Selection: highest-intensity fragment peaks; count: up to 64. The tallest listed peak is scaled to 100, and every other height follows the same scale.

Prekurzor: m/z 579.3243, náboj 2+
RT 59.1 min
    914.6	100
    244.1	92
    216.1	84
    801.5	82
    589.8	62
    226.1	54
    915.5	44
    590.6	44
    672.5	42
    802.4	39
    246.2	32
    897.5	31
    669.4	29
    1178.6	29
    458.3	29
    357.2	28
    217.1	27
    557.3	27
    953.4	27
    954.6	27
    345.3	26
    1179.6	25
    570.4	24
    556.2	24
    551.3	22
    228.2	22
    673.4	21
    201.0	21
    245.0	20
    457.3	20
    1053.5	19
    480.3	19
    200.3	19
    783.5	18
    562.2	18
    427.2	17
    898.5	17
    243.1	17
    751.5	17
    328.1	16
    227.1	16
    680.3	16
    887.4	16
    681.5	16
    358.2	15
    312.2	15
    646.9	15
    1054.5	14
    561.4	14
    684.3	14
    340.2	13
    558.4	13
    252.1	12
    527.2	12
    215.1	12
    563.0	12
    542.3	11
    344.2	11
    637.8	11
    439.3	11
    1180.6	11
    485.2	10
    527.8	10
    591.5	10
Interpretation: NELEDVLVVK (high, 99%)
Modifications: none
Monoisotopic mass: 1156.6340 Da
Mass error: +0.1 ppm
Backbone bonds with an ion: 7 of 9
Order taken from the database: N1-E2, V9-K10
Peak annotations:
216.1: a2
226.1: b2-H2O
228.2: y2-H2O
244.1: b2
246.2: y2
340.2: b3-NH3
345.3: y3
357.2: b3
458.3: y4
557.3: y5
558.4: y5 isotope
570.4: parent-H2O^2+
672.5: y6
673.4: y6 isotope
783.5: y7-H2O
801.5: y7
802.4: y7 isotope
897.5: y8-NH3
898.5: y8-NH3 isotope
914.6: y8
915.5: y8 isotope

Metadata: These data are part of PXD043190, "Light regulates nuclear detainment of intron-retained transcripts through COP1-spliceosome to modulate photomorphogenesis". Sample organism: Arabidopsis thaliana. Immunoprecipitation of tagged DCS proteins, on-bead Lys-C/trypsin digestion, StageTip cleanup; Easy-nLC 1200 with a 35 cm C18 column, 75 min gradient; Orbitrap Eclipse DDA with HCD fragmentation and ion-trap MS2. Experimental condition: genotype: DCS6 overexpression (YFP tag); treatment: immunoprecipitation bait DCS6 (YFP tag). Protein cleavage by trypsin. The experiment used HCD for fragmentation. Fragment m/z values are accurate only to about 0.5.